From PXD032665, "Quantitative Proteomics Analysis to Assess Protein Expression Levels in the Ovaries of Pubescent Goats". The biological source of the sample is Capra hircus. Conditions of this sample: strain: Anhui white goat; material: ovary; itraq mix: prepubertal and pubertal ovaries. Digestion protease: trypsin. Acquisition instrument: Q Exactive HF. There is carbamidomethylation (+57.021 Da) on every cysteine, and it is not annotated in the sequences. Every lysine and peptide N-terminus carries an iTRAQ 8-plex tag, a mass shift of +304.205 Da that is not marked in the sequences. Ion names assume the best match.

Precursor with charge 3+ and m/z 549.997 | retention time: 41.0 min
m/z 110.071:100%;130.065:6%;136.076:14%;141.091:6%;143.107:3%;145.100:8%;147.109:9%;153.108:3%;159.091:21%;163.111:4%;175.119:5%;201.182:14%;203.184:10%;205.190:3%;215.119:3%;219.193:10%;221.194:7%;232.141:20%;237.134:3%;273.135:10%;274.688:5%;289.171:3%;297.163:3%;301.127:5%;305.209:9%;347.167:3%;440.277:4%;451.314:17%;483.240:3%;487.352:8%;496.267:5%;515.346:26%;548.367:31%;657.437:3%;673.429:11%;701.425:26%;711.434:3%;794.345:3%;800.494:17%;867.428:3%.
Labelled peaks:
451.314	y1
548.367	y2
274.688	y2(2+)
711.434	y3
515.346	b2
701.425	b3
800.494	b4
487.352	a2
673.429	a3
237.134	internal VH
273.135	internal HY-28
301.127	internal HY
110.071	H immonium
136.076	Y immonium
159.091	W immonium
305.209	whole tag
Top hit: PLWVHYPK [0.99]
Intensity explained: 69%
Backbone bonds with an ion: 6 of 7
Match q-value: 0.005
Precursor neutral mass: 1646.969 Da